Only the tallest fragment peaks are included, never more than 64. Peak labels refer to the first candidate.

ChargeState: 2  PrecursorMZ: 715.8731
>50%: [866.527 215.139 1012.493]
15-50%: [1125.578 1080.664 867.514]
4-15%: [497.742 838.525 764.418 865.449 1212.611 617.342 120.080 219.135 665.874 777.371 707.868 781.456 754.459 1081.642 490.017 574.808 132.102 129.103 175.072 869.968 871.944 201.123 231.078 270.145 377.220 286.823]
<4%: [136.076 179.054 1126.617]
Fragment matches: y1 +L (132.102) | y2 +S (219.135) | b5 (617.342) | b6 +F (764.418) | b7 +T (865.449) | b8 +M[Oxidation] (1012.493) | b9 +L (1125.578) | b10 +S (1212.611) | y2-H2O (201.123) | b8-H2O++ (497.742) | imm(F) (120.080) | imm(Y) (136.076)
ID: SPRYIFTM[Oxidation]LSSL [99%]
Chemical formula: C65H103N15O19S
Calculated mass: 1429.7275 Da
Matched intensity: 37%
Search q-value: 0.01
Source protein: DNA topoisomerase 2-alpha (TOP2A, P11388)
Residues: 802-813
Observed mass: 1429.732 Da
Order not shown by the fragments: S1-I5

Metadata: Species sampled: Homo sapiens. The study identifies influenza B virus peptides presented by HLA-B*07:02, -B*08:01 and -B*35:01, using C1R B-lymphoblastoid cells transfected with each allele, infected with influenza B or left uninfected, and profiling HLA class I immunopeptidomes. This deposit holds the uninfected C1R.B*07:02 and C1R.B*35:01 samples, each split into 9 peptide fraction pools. The sample: strain: C1R.B*07:02; material: B-lymphoblastoid cells; genotype: transfected with HLA-B*07:02; treatment: uninfected; extract: HLA class I peptides immunopurified with W6/32 antibody; fraction: pool 5. Prep note: protease digestion skipped. Spectra were acquired on Q Exactive.